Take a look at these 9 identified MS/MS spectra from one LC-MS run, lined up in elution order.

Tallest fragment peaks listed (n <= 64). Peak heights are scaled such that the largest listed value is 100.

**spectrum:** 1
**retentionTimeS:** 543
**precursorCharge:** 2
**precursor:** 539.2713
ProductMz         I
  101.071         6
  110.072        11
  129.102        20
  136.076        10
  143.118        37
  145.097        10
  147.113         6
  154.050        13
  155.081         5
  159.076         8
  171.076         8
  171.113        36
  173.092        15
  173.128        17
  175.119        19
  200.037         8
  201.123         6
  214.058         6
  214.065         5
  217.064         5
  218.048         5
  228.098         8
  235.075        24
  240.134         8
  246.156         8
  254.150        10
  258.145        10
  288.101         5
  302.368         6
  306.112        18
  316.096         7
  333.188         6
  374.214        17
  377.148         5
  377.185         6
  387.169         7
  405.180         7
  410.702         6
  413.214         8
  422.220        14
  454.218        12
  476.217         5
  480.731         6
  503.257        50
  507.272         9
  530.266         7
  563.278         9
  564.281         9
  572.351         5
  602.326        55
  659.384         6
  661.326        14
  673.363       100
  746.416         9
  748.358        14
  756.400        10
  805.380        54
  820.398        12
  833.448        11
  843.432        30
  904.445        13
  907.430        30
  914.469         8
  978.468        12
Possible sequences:
1) VASM[Oxidation]AVEQAR (prob. 0.99)
Mass error: -0.4 ppm
What each peak is: y6 at 673.363, y5 at 602.326, y4 at 503.257, a2 at 143.118, b2 at 171.113, y8-CH4SO at 843.432, y8 at 907.430, int. SM[Oxidation] at 235.075, y1 at 175.119, int. ASM[Oxidation] at 306.112, y3 at 374.214, y8-CH4SO(2+) at 422.220, y8(2+) at 454.218, y7 at 820.398, y9 at 978.468, y7-CH4SO at 756.400, b3 at 258.145, precursor-CH4SO(2+) at 507.272, y2 at 246.156, y9-CH4SO at 914.469, int. AS at 159.076, b3-H2O at 240.134, precursor-H2O(2+) at 530.266, b4-H2O at 387.169, b4 at 405.180, y7(2+) at 410.702, imm(Q) at 101.071, y9-H2O(2+) at 480.731, a4 at 377.185, int. ASM[Oxidation]A at 377.148, int. ASM[Oxidation]-H2O at 288.101, b5 at 476.217, int. SM[Oxidation]-H2O at 217.064

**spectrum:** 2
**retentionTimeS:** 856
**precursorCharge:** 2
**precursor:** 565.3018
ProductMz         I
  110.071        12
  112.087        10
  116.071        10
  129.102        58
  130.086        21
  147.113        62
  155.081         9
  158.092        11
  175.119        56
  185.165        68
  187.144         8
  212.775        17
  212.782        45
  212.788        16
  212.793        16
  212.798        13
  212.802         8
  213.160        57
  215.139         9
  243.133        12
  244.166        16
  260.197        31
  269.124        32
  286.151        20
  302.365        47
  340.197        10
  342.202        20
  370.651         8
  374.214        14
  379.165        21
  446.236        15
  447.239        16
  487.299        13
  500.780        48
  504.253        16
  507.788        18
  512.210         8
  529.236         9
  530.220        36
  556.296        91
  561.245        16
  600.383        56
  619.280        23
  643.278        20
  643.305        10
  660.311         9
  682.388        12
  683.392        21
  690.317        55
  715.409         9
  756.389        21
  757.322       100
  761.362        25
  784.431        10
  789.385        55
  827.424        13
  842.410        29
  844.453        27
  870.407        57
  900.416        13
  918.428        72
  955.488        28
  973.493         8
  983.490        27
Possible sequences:
1) EREDLLAQR (prob. 0.99)
Mass error: +0.3 ppm
What each peak is: precursor-H2O(2+) at 556.296, y1 at 175.119, y5 at 600.383, y8(2+) at 500.780, b4 at 530.220, b2-NH3 at 269.124, b8 at 955.488, y7 at 844.453, b6 at 756.389, b2 at 286.151, int. DLL at 342.202, y3 at 374.214, y4 at 487.299, b7 at 827.424, y1-NH3 at 158.092, b5 at 643.305, imm(R-NH3) at 112.087, y6 at 715.409, b4-H2O at 512.210

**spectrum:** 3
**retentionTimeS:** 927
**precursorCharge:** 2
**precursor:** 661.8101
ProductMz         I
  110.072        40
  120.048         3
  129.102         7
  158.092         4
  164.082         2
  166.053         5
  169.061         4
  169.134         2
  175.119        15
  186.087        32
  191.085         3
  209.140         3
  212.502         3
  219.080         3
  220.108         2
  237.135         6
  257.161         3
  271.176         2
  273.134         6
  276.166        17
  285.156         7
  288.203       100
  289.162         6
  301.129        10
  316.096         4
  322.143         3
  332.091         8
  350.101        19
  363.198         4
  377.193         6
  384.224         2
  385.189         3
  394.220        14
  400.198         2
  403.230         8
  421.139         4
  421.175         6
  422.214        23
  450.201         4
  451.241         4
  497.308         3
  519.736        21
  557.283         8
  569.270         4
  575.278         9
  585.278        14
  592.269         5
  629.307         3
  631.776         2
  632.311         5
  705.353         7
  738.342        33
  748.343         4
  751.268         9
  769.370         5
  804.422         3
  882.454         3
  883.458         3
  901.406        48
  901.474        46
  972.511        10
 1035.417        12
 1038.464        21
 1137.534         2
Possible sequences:
1) ANVHYYGDDIR (prob. 0.99)
Mass error: +0.4 ppm
What each peak is: y2 at 288.203, y7 at 901.406, imm(H) at 110.072, y6 at 738.342, b2 at 186.087, b4 at 422.214, y8(2+) at 519.736, y8 at 1038.464, y1 at 175.119, a4 at 394.220, b5 at 585.278, b9 at 1035.417, int. HY at 301.129, y5 at 575.278, y3 at 403.230, a5 at 557.283, b3 at 285.156, int. HY-CO at 273.134, int. VH at 237.135, y9(2+) at 569.270, b2-NH3 at 169.061, b6 at 748.343, a2 at 158.092, int. VH-CO at 209.140, a3 at 257.161, y9 at 1137.534, y2-NH3 at 271.176, int. VHY at 400.198

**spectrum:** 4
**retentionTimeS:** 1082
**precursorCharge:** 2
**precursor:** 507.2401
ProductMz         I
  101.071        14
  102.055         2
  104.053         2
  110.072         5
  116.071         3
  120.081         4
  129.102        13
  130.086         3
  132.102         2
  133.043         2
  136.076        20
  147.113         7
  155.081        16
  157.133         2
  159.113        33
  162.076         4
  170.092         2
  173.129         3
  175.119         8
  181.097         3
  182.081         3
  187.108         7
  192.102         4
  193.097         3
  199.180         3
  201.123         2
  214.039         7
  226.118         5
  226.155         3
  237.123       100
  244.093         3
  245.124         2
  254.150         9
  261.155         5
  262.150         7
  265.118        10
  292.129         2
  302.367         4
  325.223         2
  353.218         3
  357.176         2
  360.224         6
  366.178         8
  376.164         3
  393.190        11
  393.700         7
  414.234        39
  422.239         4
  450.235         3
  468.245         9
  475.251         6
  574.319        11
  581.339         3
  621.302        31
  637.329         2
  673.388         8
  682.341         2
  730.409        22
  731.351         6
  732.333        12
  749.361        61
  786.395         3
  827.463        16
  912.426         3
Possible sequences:
1) TYQDIMSR (prob. 0.99)
Mass error: +0.9 ppm
What each peak is: a2 at 237.123, y6 at 749.361, y5 at 621.302, imm(Y) at 136.076, imm(Q) at 101.071, y6-NH3 at 732.333, y3 at 393.190, b2 at 265.118, y6-H2O(2+) at 366.178, y1 at 175.119, y2 at 262.150, y6-H2O at 731.351, int. QD at 244.093, y7 at 912.426, y3-NH3 at 376.164, imm(M) at 104.053, y2-NH3 at 245.124, int. YQ at 292.129, int. QDI at 357.176
Likely interfering peptide: SVPGVVDVNK, 2+, precursor 507.29. Ions: y1 at 147.113, b2 at 187.108, y2 at 261.155, y3 at 360.224, y4 at 475.251, y5 at 574.319, y6 at 673.388, y7 at 730.409, y8 at 827.463

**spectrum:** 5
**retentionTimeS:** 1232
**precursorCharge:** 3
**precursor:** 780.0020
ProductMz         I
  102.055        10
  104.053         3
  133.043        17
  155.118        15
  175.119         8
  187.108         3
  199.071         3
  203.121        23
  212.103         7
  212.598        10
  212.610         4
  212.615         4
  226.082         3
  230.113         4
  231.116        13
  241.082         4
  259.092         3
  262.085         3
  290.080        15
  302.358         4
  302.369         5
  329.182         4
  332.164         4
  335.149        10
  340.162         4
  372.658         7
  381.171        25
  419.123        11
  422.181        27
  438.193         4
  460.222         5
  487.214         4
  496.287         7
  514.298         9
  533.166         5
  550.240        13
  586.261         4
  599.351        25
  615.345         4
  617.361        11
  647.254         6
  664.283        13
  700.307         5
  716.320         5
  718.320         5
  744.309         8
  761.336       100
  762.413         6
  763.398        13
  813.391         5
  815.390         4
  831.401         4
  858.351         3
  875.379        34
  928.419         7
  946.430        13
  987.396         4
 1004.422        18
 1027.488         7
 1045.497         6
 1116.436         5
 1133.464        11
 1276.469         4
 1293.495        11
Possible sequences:
1) VMTGAGSGGIDVC[Carbamidomethyl]EENPNQSC[Carbamidomethyl]R (prob. 0.99)
Mass error: +2.5 ppm
What each peak is: y6 at 761.336, y7 at 875.379, y3 at 422.181, y6(2+) at 381.171, a2 at 203.121, y8 at 1004.422, imm(C(cam)) at 133.043, int. C[Carbamidomethyl]E at 290.080, b2 at 231.116, y5 at 664.283, y4 at 550.240, b11 at 946.430, int. C[Carbamidomethyl]EE at 419.123, y10 at 1293.495, y9 at 1133.464, imm(E) at 102.055, y2 at 335.149, y1 at 175.119, y6-NH3 at 744.309, b11-H2O at 928.419, int. NP at 212.103, b12-H2O at 1027.488, y6-NH3(2+) at 372.658, b12 at 1045.497, y10(2+) at 647.254, int. C[Carbamidomethyl]EEN at 533.166, b9 at 718.320, b9-H2O at 700.307, b5 at 460.222, y9-NH3 at 1116.436, b10-H2O at 813.391, b3 at 332.164, int. TGA at 230.113, y8-NH3 at 987.396, int. EE-H2O at 241.082, b10 at 831.401, int. PNQ at 340.162, b7-H2O at 586.261, y10-NH3 at 1276.469, y7(2+) at 438.193, int. EE at 259.092, y7-NH3 at 858.351, int. C[Carbamidomethyl]E-CO at 262.085, imm(M) at 104.053

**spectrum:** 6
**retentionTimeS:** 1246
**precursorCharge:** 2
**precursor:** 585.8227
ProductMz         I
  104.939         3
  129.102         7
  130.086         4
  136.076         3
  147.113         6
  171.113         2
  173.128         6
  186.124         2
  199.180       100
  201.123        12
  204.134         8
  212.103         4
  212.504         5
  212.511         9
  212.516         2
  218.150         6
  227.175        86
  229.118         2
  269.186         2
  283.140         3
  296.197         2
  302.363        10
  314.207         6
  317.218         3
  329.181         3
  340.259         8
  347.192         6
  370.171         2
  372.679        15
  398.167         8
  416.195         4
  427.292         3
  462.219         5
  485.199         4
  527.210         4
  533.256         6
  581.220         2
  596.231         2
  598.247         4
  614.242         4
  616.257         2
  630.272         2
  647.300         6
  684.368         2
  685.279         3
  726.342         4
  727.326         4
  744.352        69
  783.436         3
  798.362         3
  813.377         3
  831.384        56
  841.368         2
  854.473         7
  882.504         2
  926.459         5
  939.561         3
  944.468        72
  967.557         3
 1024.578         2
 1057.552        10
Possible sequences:
1) ILLSPNADEAK (prob. 0.99)
Mass error: +1.4 ppm
What each peak is: a2 at 199.180, b2 at 227.175, y9 at 944.468, y7 at 744.352, y8 at 831.384, y7(2+) at 372.679, y2-NH3 at 201.123, y10 at 1057.552, b3 at 340.259, int. PNAD at 398.167, y1-H2O at 129.102, y5 at 533.256, y6 at 647.300, y3 at 347.192, y1 at 147.113, int. LLS at 314.207, y2 at 218.150, y4 at 462.219, y9-H2O at 926.459, y7-NH3 at 727.326, int. PNADE at 527.210, y8(2+) at 416.195, y1-NH3 at 130.086, int. PNADEA at 598.247, y7-H2O at 726.342, int. PN at 212.103, y8-H2O at 813.377, b4 at 427.292, y3-H2O at 329.181, int. PNA at 283.140, int. LLS-H2O at 296.197, int. SPNA at 370.171, y6-NH3 at 630.272

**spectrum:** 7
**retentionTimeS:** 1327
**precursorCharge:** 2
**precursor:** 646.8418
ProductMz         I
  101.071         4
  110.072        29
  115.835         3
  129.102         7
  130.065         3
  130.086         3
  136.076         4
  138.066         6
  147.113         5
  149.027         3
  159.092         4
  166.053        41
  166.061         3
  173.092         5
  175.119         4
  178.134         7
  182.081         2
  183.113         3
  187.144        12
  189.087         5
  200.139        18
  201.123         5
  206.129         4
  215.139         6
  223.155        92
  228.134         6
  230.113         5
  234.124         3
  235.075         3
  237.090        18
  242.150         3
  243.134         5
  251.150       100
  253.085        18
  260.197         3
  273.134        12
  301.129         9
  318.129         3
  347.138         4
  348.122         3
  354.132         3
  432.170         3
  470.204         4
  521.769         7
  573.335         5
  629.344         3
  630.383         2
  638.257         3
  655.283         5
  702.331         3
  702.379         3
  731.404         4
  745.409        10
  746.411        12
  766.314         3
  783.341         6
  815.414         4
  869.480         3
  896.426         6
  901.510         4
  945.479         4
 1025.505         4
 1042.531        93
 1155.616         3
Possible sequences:
1) HLPGWENAQLK (prob. 0.99)
Mass error: +1.3 ppm
What each peak is: b2 at 251.150, y9 at 1042.531, a2 at 223.155, imm(H) at 110.072, y9(2+) at 521.769, y1-H2O at 129.102, y5 at 573.335, y1 at 147.113, int. PGWENA at 655.283, int. PGWE at 470.204, y8 at 945.479, imm(Q) at 101.071, y9-NH3 at 1025.505, imm(W) at 159.092, y6 at 702.379, b6-H2O at 702.331, y2 at 260.197, y10 at 1155.616, y1-NH3 at 130.086, int. QL at 242.150

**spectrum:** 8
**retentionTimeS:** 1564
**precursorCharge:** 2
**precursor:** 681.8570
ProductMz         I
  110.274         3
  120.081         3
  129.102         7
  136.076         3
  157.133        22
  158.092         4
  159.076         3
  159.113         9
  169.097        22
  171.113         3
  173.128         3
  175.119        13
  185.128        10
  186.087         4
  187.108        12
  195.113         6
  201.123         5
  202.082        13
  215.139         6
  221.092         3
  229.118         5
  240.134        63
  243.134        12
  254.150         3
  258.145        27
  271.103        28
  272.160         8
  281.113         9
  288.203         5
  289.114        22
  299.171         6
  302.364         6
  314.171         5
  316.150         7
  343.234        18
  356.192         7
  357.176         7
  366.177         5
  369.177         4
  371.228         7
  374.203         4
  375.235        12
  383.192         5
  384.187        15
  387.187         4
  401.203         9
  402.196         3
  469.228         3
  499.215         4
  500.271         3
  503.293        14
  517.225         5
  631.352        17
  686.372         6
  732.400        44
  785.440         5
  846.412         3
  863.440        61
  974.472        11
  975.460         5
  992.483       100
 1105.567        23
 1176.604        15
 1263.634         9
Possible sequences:
1) VSAIEMTQQSLR (prob. 0.99)
Mass error: +1.6 ppm
What each peak is: y8 at 992.483, b3-H2O at 240.134, y7 at 863.440, y6 at 732.400, b3 at 258.145, y9 at 1105.567, int. AI-CO at 157.133, b2-H2O at 169.097, a4 at 343.234, y5 at 631.352, y10 at 1176.604, y4 at 503.293, y1 at 175.119, y3 at 375.235, int. IE at 243.134, b2 at 187.108, y8-H2O at 974.472, int. AI at 185.128, int. SAIE at 401.203, a2 at 159.113, y11 at 1263.634, int. SAI at 272.160, b4 at 371.228, int. IE-CO at 215.139, y2 at 288.203, int. SL at 201.123, y8-NH3 at 975.460, int. AIE at 314.171, y1-NH3 at 158.092, b5 at 500.271, y7-NH3 at 846.412, int. SA at 159.076, int. SAI-H2O at 254.150, int. SL-CO at 173.128

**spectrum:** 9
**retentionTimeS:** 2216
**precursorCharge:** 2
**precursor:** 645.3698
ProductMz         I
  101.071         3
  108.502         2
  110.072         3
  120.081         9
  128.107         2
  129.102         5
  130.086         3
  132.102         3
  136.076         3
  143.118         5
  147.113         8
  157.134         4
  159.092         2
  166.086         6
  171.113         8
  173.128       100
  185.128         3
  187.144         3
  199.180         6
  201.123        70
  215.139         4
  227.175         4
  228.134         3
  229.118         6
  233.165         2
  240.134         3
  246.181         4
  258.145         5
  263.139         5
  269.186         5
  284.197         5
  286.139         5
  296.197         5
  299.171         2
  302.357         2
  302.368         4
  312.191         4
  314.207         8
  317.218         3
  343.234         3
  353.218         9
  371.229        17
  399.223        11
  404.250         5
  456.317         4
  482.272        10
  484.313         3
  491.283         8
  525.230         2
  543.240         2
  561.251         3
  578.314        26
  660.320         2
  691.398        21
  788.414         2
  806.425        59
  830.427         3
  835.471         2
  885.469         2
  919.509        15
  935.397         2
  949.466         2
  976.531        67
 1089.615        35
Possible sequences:
1) SILGIDISSSAVK (prob. 0.99)
Mass error: +0.9 ppm
What each peak is: a2 at 173.128, b2 at 201.123, y10 at 976.531, y8 at 806.425, y11 at 1089.615, y6 at 578.314, y7 at 691.398, b4 at 371.229, y9 at 919.509, int. LGID at 399.223, b4-H2O at 353.218, int. LG at 171.113, y1 at 147.113, b3 at 314.207, y5 at 491.283, int. IL-CO at 199.180, int. ID at 229.118, int. LG-CO at 143.118, y4 at 404.250, y1-H2O at 129.102, int. ILG at 284.197, b3-H2O at 296.197, int. SAV at 258.145, int. GID at 286.139, y2 at 246.181, int. IL at 227.175, a5 at 456.317, int. SAV-H2O at 240.134, y1-NH3 at 130.086, y3 at 317.218, a4 at 343.234, b5 at 484.313, y8-H2O at 788.414

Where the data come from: Sample source (organism): Legionella pneumophila. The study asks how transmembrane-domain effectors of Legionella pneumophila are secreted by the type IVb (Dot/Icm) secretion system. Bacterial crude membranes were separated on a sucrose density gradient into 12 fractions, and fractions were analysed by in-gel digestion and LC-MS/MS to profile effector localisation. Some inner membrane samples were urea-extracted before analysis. Sucrose gradient membrane fractionation into 12 fractions, optional 8 M urea extraction, SDS-PAGE, in-gel trypsin/chymotrypsin digestion; Easy-nLC 1200 reversed phase 57 or 87 min gradient, Q Exactive HF data-dependent HCD. The protease used was trypsin. The peptide ions were fragmented by HCD.